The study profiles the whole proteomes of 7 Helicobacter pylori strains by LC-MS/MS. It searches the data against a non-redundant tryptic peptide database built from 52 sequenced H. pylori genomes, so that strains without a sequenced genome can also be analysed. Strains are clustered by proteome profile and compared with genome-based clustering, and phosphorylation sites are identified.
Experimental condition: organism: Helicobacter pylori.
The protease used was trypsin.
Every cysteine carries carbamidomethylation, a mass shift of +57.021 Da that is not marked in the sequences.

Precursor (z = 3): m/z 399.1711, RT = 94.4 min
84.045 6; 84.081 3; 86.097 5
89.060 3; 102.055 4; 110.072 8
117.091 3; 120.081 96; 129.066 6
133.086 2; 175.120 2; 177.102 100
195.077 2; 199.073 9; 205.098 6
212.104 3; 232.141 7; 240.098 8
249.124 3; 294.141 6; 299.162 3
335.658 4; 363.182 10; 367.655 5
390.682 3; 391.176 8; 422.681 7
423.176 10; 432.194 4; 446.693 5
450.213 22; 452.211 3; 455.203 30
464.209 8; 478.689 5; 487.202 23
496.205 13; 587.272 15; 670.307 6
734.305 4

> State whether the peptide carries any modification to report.
Yes (oxidation on M5).

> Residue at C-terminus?
Arginine (R)

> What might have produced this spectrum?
{"GFEQM[+15.9949]HSMGR": "very strong, 99%"}

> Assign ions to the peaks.
84.045	imm(E-H2O)
102.055	imm(E)
110.072	imm(H)
120.081	imm(F)
175.120	y1
177.102	a2
205.098	b2
232.141	y2
294.141	y5++
335.658	y6-CH4SO++
363.182	y3
367.655	y6++
422.681	y7-H2O++
423.176	y7-NH3++
450.213	y4
464.209	y8-CH4SO++
487.202	y8-H2O++
496.205	y8++
587.272	y5
670.307	y6-CH4SO
734.305	y6